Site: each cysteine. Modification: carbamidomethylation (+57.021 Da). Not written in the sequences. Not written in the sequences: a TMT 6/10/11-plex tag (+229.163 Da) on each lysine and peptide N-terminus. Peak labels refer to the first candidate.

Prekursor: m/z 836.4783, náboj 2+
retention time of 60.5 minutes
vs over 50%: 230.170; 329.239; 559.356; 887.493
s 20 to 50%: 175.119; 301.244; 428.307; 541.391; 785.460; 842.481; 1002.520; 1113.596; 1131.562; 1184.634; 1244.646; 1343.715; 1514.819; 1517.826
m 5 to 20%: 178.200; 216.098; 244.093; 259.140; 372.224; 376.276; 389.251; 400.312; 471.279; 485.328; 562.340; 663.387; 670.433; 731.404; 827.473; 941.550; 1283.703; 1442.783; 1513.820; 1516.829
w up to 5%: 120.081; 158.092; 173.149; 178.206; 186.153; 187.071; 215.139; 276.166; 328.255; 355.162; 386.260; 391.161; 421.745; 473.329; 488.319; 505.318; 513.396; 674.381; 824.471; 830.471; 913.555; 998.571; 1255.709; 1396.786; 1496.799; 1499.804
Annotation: 158.092 y1-17, 175.119 y1, 187.071 internal DA, 215.139 internal LT, 230.170 tag ion, 244.093 internal GDA, 259.140 y2-17, 276.166 y2, 301.244 a1, 329.239 b1, 372.224 y3-17, 389.251 y3, 400.312 a2, 428.307 b2, 488.319 y4, 513.396 a3, 541.391 b3, 559.356 y5, 670.433 b4, 674.381 y6, 731.404 y7, 785.460 b5, 824.471 b6-18, 827.473 p-18(2+), 830.471 y8, 842.481 b6, 887.493 y9, 913.555 a7, 941.550 b7, 998.571 b8, 1002.520 y10, 1113.596 b9, 1131.562 y11, 1184.634 b10, 1244.646 y12, 1255.709 a11, 1283.703 b11, 1343.715 y13, 1396.786 b12
Matches: {"VVIEDGVGDAVLTR": 0.99}
Formula: C70[13C]4H127N18[15N]O24; Error: +0.9 ppm; Intensity explained: 80%; Bond coverage: 13 of 13; Organism: Mus musculus

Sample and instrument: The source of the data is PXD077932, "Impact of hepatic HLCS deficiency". Sample origin: Mus musculus. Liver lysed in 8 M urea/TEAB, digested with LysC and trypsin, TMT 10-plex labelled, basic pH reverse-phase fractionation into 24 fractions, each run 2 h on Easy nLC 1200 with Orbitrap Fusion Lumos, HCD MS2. Conditions of this sample: run type: fraction series; material: liver; genotype: Hlcs floxed; time: 24 h fasted; tmt mix: eGFP-injected control and iCre-injected Hlcs liver knockout; fraction: 16. Proteolysis was carried out with trypsin. Fragmentation by HCD; spectra measured on Orbitrap Fusion Lumos.